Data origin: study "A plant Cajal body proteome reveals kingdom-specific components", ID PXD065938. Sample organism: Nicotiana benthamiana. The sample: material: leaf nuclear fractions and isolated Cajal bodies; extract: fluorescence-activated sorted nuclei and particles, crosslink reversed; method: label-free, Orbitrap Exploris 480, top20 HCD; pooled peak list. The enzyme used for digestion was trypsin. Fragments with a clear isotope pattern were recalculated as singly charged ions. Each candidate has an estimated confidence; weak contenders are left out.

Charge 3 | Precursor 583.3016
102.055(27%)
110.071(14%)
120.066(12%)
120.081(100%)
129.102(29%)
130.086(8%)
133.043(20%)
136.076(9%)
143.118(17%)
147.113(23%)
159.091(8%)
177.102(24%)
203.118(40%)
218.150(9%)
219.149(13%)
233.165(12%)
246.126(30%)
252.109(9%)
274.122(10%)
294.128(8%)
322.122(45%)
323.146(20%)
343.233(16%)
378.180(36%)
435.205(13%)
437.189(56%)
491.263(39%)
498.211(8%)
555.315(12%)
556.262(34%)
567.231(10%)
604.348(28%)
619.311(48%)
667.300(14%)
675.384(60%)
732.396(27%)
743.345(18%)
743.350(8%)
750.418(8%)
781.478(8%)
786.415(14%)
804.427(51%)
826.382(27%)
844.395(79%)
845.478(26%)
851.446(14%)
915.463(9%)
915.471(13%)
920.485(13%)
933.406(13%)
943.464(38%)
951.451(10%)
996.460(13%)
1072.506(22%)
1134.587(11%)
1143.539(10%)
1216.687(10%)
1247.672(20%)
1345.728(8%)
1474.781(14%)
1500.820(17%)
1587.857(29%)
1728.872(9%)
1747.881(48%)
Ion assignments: y(1) = 147.113; y(2) = 218.150; y(3) = 378.180; y(4) = 491.263; y(5) = 604.348; y(6) = 675.384; y(7) = 804.427; y(13)++ = 750.418; b(6) = 743.350; b(7) = 844.395; b(8) = 943.464; b(9) = 1072.506; b(10) = 1143.539; y(1)-H2O = 129.102; y(1)-NH3 = 130.086; y(7)-H2O = 786.415; b(7)-H2O = 826.382; a(1) = 133.043; a(8) = 915.471; internal PETVE = 556.262; Imm-E = 102.055
Top candidate: C(+57.02)SLRPETVEALIC(+57.02)AK isolated at M+1, 90%
Modifications: carbamidomethylation on C1 and carbamidomethylation on C13
Calculated monoisotopic mass: 1745.8804 Da
Explained intensity: 40%
Bond coverage: 10 of 14
Neutral mass: 1746.883 Da (M+1 peak)